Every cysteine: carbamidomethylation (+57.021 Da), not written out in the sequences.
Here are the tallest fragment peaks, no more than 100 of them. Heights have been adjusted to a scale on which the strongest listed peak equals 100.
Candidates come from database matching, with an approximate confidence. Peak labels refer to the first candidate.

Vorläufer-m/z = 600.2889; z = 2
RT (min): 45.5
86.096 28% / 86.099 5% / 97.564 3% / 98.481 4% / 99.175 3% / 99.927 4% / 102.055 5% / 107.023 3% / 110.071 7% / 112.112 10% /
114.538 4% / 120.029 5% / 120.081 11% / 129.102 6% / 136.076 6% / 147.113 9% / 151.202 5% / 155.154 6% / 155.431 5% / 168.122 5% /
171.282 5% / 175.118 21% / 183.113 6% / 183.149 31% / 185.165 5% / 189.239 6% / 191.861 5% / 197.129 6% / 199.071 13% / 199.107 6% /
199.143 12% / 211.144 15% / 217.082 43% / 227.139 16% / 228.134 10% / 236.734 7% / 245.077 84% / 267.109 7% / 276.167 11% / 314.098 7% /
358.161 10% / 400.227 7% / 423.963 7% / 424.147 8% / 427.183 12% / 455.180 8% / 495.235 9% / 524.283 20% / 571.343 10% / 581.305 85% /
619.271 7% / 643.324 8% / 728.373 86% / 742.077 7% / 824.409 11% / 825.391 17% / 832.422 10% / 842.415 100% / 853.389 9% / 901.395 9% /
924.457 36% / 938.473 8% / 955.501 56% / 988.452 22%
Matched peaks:
| m/z | ion |
|---|---|
| 175.118 | y1 |
| 276.167 | y2 |
| 524.283 | y4 |
| 581.305 | y5 |
| 728.373 | y6 |
| 842.415 | y7 |
| 955.501 | y8 |
| 245.077 | b2 |
| 358.161 | b3 |
| 619.271 | b5 |
| 824.409 | y7-H2O |
| 825.391 | y7-NH3 |
| 938.473 | y8-NH3 |
| 455.180 | b4-NH3 |
| 217.082 | a2 |
| 228.134 | int. LN |
| 86.096 | Imm-L/I |
| 102.055 | Imm-E |
| 120.081 | Imm-F |
Match: N(deam)ELNFGTFTR [0.95]
PTMs: deamidation on N1; Mass error: +1.2 ppm; Bond coverage: 7 of 9; Measured neutral mass: 1198.563 Da; Order taken from the database: N1-E2, T7-F8

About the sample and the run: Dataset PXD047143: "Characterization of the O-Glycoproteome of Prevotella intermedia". Sample from Prevotella intermedia ATCC 25611 = DSM 20706. The proteins were cleaved with trypsin. Source instrument: Orbitrap Fusion Lumos.